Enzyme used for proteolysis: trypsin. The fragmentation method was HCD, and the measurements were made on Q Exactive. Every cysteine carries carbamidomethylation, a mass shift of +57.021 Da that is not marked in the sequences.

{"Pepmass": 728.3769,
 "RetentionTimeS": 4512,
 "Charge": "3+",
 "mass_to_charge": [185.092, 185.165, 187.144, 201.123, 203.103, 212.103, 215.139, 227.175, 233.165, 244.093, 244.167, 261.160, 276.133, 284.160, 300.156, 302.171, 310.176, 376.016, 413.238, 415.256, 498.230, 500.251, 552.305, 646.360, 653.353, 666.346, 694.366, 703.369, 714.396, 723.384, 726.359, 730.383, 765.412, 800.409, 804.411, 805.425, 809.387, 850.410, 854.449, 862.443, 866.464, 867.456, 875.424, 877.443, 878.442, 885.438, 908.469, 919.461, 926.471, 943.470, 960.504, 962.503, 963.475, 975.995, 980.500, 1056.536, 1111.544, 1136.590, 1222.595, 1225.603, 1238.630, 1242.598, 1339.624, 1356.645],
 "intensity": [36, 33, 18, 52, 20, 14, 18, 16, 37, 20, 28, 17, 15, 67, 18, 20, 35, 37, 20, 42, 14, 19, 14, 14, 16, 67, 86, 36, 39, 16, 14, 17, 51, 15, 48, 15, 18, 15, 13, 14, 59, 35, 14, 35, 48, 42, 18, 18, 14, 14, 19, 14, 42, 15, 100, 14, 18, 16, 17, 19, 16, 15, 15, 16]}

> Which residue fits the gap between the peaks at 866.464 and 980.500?
The observed gap, 114.036, agrees with the residue mass of asparagine (N), 114.043.

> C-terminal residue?
Residue: lysine (K).

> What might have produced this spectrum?
TTVLLADINDFNTVNEIYK
P(correct): 99%
Alternatives: -

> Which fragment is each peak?
- y8, 980.500
- y5, 666.346
- b3-H2O, 284.160
- y7, 866.464
- y6, 765.412
- b4, 415.256
- y8-NH3, 963.475
- b7, 714.396
- b2-H2O, 185.092
- y2, 310.176
- b3, 302.171
- int. LLAD, 413.238
- b2, 203.103
- int. LAD, 300.156
- y11, 1356.645
- y11-NH3, 1339.624
- y10, 1242.598
- y4, 552.305
- y12-H2O^2+, 726.359
- y8-H2O, 962.503

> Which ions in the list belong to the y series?
y2, y4, y5, y6, y7, y8, y10 and y11.

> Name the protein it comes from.
2-iminobutanoate/2-iminopropanoate deaminase (RIDA, P52758), residues 79 to 97.

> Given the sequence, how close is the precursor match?
m/z calculated: 728.3792. Resulting error: -3.2 ppm.